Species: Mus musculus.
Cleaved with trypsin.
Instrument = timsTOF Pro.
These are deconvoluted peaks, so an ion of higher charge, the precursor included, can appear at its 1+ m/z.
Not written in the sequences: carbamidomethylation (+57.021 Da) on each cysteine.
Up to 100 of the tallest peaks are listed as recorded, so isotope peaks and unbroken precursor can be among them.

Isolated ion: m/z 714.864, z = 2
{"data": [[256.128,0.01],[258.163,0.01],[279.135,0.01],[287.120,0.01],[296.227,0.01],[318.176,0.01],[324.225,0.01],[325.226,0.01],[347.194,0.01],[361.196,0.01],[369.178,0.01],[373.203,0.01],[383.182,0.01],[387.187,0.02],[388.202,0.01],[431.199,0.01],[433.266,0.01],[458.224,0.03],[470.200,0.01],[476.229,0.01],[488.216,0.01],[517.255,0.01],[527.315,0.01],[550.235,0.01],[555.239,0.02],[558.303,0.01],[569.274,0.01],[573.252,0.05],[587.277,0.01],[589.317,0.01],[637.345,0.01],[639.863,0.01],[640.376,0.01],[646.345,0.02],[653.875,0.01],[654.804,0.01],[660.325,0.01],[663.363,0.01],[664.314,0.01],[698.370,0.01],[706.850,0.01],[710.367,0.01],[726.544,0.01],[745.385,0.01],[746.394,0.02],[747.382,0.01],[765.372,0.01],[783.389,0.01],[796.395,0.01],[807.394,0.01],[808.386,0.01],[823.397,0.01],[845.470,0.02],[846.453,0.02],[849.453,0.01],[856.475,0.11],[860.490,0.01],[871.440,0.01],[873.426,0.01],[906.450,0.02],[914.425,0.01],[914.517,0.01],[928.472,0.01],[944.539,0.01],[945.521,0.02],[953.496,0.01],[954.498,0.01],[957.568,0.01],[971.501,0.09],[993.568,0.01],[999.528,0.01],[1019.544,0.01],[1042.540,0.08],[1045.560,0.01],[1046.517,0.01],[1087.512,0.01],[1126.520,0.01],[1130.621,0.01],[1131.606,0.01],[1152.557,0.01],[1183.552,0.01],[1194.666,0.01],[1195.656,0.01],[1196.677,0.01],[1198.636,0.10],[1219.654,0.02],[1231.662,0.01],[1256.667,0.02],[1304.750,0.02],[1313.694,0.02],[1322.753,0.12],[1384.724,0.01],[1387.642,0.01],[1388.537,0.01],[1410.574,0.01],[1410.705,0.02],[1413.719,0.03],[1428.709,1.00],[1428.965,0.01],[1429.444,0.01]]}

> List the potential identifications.
DGK[+86.0368]ADPLGLEAEK (90%)

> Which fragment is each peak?
y(3) = 347.194; b(3)-H2O = 369.178; b(3) = 387.187; b(4) = 458.224; y(4) = 476.229; b(5)-H2O = 555.239; b(5) = 573.252; y(5) = 589.317; y(6) = 646.345; b(7)-H2O = 765.372; b(7) = 783.389; y(8) = 856.475; b(9) = 953.496; y(9) = 971.501; y(10) = 1042.540; y(11) = 1256.667; y(12) = 1313.694

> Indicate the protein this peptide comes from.
Cytosolic 10-formyltetrahydrofolate dehydrogenase (Aldh1l1, Q8R0Y6), residues 36 to 48.

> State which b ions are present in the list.
b3, b4, b5, b7 and b9.